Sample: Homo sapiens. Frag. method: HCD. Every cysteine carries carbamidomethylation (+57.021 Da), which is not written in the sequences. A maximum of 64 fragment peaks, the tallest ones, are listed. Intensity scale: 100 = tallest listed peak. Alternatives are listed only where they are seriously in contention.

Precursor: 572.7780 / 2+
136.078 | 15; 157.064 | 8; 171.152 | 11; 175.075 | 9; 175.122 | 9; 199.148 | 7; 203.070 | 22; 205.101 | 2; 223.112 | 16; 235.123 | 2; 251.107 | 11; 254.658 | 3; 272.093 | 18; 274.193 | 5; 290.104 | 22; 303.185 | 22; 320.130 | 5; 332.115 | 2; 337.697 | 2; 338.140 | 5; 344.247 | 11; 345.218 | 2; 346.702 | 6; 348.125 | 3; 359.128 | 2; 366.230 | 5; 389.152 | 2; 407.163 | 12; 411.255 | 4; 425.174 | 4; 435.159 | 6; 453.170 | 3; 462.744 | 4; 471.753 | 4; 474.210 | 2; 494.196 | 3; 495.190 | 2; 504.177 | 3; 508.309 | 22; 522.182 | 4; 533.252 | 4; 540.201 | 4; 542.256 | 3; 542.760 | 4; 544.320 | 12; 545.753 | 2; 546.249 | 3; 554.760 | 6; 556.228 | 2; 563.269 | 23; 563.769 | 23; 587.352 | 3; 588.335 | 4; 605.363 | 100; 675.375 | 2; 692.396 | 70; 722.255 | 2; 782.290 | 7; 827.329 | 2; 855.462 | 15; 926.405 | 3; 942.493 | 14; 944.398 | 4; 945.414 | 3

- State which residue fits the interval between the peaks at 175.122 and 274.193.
  The match is valine (V): gap 99.071, residue mass 99.068.

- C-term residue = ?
  R (arginine).

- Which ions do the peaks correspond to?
  136.078  Y immonium
175.075  a(2)
175.122  y(1)
203.070  b(2)
223.112  internal-SY-CO
235.123  internal-PH
251.107  internal-SY
272.093  b(3)-H2O
274.193  y(2)
290.104  b(3)
303.185  y(5)++
320.130  internal-SYS-H2O
337.697  y(6)-H2O++
338.140  internal-SYS
346.702  y(6)++
411.255  y(3)
425.174  a(4)
435.159  b(4)-H2O
453.170  b(4)
462.744  y(8)-H2O++
471.753  y(8)++
508.309  y(4)
540.201  b(5)
588.335  y(5)-NH3
605.363  y(5)
675.375  y(6)-NH3
692.396  y(6)
855.462  y(7)
942.493  y(8)

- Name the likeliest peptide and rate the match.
  1. SDSYSPPHVR | secure, 99%

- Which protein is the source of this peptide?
  Ral GTPase-activating protein subunit beta (RALGAPB, Q86X10), residues 1449 to 1458.

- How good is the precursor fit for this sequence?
  The calculated m/z comes out at 572.7727, for an error of +9.2 ppm.

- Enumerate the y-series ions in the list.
  y1, y2, y3, y4, y5, y6, y7 and y8.

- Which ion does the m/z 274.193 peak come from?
  At m/z 274.193: y(2), corresponding to the last 2 residues (VR), charge 1+.